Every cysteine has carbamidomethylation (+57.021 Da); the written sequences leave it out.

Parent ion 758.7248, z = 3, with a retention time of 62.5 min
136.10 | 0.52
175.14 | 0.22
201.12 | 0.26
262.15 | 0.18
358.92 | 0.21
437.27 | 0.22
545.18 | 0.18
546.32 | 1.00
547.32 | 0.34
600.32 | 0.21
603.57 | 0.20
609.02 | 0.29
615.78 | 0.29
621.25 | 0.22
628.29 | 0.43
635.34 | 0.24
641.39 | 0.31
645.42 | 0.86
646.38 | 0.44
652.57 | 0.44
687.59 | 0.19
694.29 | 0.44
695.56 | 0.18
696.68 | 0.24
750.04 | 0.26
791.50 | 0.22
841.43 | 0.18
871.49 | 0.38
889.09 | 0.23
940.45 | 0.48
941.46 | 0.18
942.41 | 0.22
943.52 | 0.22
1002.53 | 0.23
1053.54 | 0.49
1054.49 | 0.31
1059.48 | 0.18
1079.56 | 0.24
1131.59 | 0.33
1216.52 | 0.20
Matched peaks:
- 136.10: imm. Y
- 175.14: y1
- 262.15: y2
- 546.32: y5
- 547.32: y5 iso1
- 609.02: b10++
- 645.42: y6
- 646.38: y6 iso1
- 694.29: b12++
- 940.45: b8
- 941.46: b8 iso1
- 943.52: y9
- 1053.54: b9
- 1054.49: b9 iso1
- 1216.52: b10
Leading candidate: LFVEHGQEIYNGQIVGLNSR via the M+1 peak, uncertain, 55% or LFVEHGQEIYN(deam)GQIVGLNSR, outside chance, 30%

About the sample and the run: Proteins were proteolysed with trypsin. The fragmentation method was HCD, and the measurements were made on Orbitrap Fusion. Low-resolution MS/MS; allow 0.5 m/z on fragment masses.